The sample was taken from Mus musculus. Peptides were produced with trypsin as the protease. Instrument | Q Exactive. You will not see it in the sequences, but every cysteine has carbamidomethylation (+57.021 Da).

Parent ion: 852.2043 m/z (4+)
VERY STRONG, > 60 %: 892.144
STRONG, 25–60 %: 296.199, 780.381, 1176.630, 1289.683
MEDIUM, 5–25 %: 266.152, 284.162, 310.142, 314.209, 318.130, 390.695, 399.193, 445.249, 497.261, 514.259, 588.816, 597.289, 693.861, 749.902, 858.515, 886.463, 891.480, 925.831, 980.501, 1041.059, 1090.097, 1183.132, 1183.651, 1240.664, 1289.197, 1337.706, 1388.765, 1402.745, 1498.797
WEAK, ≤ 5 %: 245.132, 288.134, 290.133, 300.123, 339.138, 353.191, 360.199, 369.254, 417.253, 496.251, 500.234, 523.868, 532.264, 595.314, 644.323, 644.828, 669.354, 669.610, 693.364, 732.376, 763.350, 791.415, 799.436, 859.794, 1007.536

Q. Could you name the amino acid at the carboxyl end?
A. The residue is arginine (R).

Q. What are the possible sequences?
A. VTIMWTPPDSVVSGYRVEVLPVSLPGEHGQR
Confidence: 0.99
Not ruled out: n/a

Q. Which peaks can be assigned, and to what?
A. 360.199 (y3), 497.261 (y4), 780.381 (y7), 390.695 (y7 2+), 980.501 (y9), 1176.630 (y11), 588.816 (y11 2+), 1289.683 (y12), 1388.765 (y13), 1090.097 (y20 2+), 1183.132 (y22 2+), 1240.664 (y23 2+), 1289.197 (y24 2+), 859.794 (y24 3+), 1337.706 (y25 2+), 892.144 (y25 3+), 925.831 (y26 3+), 314.209 (b3), 445.249 (b4), 732.376 (b6), 763.350 (y7-NH3), 296.199 (b3-H2O), 886.463 (b16-H2O 2+), 417.253 (a4), 245.132 (int. IM), 266.152 (int. PVS-H2O), 284.162 (int. PVS), 288.134 (int. WT), 290.133 (int. MW-CO), 300.123 (int. PDS), 310.142 (int. PPD), 318.130 (int. MW), 399.193 (int. PDSV), 532.264 (int. TIMW), 595.314 (int. PPDSVV)